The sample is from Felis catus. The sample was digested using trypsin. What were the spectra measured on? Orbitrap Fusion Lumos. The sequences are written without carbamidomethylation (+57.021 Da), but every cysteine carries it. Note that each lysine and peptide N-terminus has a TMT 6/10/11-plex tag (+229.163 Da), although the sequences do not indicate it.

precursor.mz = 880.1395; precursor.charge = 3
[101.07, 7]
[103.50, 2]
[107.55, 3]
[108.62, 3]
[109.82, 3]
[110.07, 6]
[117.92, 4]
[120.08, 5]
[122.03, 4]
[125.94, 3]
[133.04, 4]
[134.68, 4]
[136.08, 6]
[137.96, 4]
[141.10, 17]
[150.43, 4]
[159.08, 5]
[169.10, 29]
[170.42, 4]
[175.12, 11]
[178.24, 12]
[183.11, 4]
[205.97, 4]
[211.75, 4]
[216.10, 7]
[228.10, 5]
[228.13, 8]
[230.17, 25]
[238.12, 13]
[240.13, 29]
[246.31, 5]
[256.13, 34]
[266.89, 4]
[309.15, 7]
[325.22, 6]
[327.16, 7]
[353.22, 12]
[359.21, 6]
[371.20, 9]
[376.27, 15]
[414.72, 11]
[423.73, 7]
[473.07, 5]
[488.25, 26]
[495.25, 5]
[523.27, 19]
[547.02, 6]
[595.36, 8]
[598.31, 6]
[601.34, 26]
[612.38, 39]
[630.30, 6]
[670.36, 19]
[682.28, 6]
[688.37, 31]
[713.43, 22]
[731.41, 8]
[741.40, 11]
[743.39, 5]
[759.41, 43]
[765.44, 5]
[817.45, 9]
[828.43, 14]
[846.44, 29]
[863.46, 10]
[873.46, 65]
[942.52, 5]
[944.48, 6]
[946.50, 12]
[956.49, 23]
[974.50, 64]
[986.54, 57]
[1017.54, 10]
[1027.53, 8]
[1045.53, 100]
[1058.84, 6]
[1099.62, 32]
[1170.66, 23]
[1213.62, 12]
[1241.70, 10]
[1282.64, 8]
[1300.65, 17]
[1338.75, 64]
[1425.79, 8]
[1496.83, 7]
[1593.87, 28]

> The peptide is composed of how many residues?
Residue count: 24.

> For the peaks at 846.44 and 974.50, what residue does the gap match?
Spacing 128.06 -> glutamine (Q), residue mass 128.06.

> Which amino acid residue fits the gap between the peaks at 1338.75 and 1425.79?
Spacing 87.04 -> serine (S), residue mass 87.03.

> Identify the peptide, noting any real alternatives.
EELSASQAPASPAALLCTPGLGLR (confidence 99%)

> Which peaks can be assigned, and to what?
b8: 1045.53
y8: 873.46
b7: 974.50
y13: 1338.75
y9: 986.54
b5: 759.41
y6: 612.38
PAS internal: 256.13
y10: 1099.62
b4: 688.37
b6: 846.44
AP internal: 169.10
APA internal: 240.13
y16: 1593.87
b2: 488.25
b3: 601.34
intact tag: 230.17
y11: 1170.66
b7-H2O: 956.49
y7: 713.43
b4-H2O: 670.36
b11: 1300.65
AP-CO internal: 141.10
b6-H2O: 828.43
PAS-H2O internal: 238.12
b10: 1213.62
a7: 946.50
PAAL internal: 353.22
b5-H2O: 741.40
y1: 175.12
y12: 1241.70
a8: 1017.54
GLG internal: 228.13
a5: 731.41
b11-H2O: 1282.64
y6-NH3: 595.36
b8-H2O: 1027.53
y14: 1425.79
immonium Q: 101.07
APAS internal: 327.16
SQ internal: 216.10
b1: 359.21
SA internal: 159.08
PASPAA internal: 495.25
immonium C(cam): 133.04

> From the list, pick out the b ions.
b1, b2, b3, b4, b5, b6, b7, b8, b10 and b11.

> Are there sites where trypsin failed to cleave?
None present.

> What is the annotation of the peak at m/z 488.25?
m/z 488.25 = b2; the first 2 residues (EE), charge 1+.

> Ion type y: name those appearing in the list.
y1, y6, y7, y8, y9, y10, y11, y12, y13, y14 and y16.